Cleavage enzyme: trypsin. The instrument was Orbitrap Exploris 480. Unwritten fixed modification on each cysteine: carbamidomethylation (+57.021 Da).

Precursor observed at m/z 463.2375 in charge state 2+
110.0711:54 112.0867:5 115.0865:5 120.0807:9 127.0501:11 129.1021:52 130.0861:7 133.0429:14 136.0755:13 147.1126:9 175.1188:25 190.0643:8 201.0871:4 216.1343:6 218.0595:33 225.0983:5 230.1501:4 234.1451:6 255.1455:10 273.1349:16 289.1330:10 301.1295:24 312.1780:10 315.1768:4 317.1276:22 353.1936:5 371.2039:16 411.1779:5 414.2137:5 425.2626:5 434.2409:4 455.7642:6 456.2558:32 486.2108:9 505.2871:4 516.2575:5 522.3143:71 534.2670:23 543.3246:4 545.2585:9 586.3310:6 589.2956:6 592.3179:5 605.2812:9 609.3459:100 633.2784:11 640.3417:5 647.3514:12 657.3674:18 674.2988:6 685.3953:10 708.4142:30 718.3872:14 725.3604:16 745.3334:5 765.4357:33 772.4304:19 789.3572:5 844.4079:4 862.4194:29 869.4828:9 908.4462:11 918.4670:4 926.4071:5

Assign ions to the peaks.
609.3459 is y5+, 522.3143 is y4+, 110.0711 is H immonium, 765.4357 is y7+, 218.0595 is b2+, 708.4142 is y6+, 175.1188 is y1+, 317.1276 is b3+, 133.0429 is a1+, 289.1330 is a3+, 312.1780 is y2+, 190.0643 is a2+, 425.2626 is y3+, 112.0867 is R-NH3 immonium, 592.3179 is y5-NH3+, 505.2871 is y4-NH3+

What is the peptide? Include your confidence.
CGVSPIHR (confidence 0.99)